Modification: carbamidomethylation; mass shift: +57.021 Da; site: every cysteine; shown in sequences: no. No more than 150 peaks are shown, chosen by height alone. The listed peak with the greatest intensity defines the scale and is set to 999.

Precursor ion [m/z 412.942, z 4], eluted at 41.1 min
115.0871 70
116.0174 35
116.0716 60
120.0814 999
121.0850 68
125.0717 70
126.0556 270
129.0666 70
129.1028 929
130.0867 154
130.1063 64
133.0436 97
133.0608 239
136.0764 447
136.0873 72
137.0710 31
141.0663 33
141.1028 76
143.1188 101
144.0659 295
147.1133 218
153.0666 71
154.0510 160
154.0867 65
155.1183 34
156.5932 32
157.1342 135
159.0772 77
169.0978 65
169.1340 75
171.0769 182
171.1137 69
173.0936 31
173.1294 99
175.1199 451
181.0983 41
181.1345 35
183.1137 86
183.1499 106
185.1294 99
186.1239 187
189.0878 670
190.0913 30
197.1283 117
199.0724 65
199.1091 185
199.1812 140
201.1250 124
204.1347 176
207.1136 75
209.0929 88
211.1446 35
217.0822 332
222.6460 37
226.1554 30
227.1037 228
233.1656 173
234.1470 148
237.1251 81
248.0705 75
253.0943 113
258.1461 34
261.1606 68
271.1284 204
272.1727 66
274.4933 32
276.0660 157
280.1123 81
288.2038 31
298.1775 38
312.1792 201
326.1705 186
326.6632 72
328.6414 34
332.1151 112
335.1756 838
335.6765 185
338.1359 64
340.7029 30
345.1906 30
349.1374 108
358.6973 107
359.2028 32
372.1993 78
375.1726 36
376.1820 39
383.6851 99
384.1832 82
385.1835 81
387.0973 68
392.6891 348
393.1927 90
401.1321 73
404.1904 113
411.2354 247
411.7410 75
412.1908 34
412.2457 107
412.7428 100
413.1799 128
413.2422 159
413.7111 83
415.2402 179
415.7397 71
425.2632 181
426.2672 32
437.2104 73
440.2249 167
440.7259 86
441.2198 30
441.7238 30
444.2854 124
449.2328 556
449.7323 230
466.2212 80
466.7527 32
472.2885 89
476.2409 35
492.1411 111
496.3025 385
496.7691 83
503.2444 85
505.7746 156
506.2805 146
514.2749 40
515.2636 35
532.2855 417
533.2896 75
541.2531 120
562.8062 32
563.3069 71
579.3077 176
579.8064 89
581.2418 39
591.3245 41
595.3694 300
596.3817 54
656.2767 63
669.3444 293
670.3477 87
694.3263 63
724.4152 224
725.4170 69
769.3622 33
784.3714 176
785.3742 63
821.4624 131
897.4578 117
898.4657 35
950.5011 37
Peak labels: y1 at 147.1133 | y2 at 204.1347 | y5 at 532.2855 | y6 at 669.3444 | y6++ at 335.1756 | y7 at 784.3714 | y7++ at 392.6891 | y8 at 897.4578 | y8++ at 449.2328 | y9++ at 505.7746 | y10++ at 579.3077 | b2 at 217.0822 | b4 at 492.1411 | y1-H2O at 129.1028 | y1-NH3 at 130.0867 | y2-H2O at 186.1239 | y5-H2O at 514.2749 | y5-NH3 at 515.2636 | y6-H2O++ at 326.1705 | y6-NH3++ at 326.6632 | y7-H2O++ at 383.6851 | y8-H2O++ at 440.2249 | y9-H2O++ at 496.7691 | b2-H2O at 199.0724 | a2 at 189.0878 | imm(F) at 120.0814 | imm(C(cam)) at 133.0436 | imm(F) 13C at 121.0850 | y1-H2O 13C at 130.1063 | a2 13C at 190.0913 | y6++ 13C at 335.6765 | y7-H2O++ 13C at 384.1832 | y7++ 13C at 393.1927 | y8-H2O++ 13C at 440.7259 | y8++ 13C at 449.7323 | y9++ 13C at 506.2805 | y5 13C at 533.2896 | y10++ 13C at 579.8064 | y6 13C at 670.3477 | y7 13C at 785.3742 | y8 13C at 898.4657
Candidate sequences:
#1 SEDCFILDHGRDGK, secure
Mods: only the fixed ones; Chemical formula: C68H105N21O25S; Calculated mass: 1647.7311 Da; Share of listed intensity explained: 45%; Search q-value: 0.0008; Protein's organism: Mus musculus; Precursor neutral mass: 1647.739 Da; Residues the ladder does not order: S1-E2, D3-C4, G10-D12

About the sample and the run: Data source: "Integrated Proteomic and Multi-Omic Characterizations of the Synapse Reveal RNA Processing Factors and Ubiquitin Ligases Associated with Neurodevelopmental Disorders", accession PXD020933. Species listed for the study: Homo sapiens and Mus musculus. Sample conditions: material: cortex; genotype: wild type; treatment: immunoprecipitation with anti-CUL3; time: adult; extract: immunoprecipitate. Protein digestion was performed with trypsin. Precursors were fragmented using HCD; instrument: Q Exactive.